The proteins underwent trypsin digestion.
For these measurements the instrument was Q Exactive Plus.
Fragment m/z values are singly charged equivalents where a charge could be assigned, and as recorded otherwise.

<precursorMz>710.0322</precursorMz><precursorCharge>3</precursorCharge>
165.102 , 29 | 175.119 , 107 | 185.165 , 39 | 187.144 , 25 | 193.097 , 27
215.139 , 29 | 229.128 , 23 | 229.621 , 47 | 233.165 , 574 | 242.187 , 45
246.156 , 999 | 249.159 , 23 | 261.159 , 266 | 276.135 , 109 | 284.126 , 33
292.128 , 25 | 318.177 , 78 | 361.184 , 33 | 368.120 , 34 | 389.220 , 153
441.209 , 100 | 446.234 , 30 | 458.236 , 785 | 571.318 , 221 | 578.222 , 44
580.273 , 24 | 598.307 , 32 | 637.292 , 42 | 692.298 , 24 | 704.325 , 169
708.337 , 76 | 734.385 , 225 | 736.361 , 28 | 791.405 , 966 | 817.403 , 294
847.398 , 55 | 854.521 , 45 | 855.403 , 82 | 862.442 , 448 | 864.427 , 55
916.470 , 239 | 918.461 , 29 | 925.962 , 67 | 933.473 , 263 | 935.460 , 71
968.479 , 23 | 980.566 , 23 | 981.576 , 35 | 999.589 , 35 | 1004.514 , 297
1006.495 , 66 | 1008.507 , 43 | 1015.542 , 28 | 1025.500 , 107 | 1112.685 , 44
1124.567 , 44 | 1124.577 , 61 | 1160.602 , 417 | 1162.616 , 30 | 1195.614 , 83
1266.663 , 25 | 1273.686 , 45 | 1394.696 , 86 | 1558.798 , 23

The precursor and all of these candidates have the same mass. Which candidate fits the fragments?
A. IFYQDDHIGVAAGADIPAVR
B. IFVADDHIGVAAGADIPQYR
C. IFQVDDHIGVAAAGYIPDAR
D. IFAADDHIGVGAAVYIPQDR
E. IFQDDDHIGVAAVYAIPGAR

C (IFQVDDHIGVAAAGYIPDAR). The counts of b and y ions that match are 2 for A, 8 for B, 23 for C, 3 for D and 4 for E.

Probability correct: 0.99
Peak annotations: 175.12 y1, 246.16 y2, 361.18 y3, 458.24 y4, 229.62 y4²⁺, 571.32 y5, 734.39 y6, 791.41 y7, 862.44 y8, 933.47 y9, 1004.51 y10, 1160.60 y12, 1273.69 y13, 261.16 b2, 389.22 b3, 855.40 b7, 968.48 b8, 1025.50 b9, 1124.58 b10, 1195.61 b11, 598.31 b11²⁺, 1266.66 b12, 1394.70 b14, 229.13 y2-NH3, 441.21 y4-NH3, 925.96 y18-NH3²⁺, 233.17 a2, 276.14 internal-FQ, 284.13 internal-PDA, 292.13 internal-AGY, 368.12 internal-DDH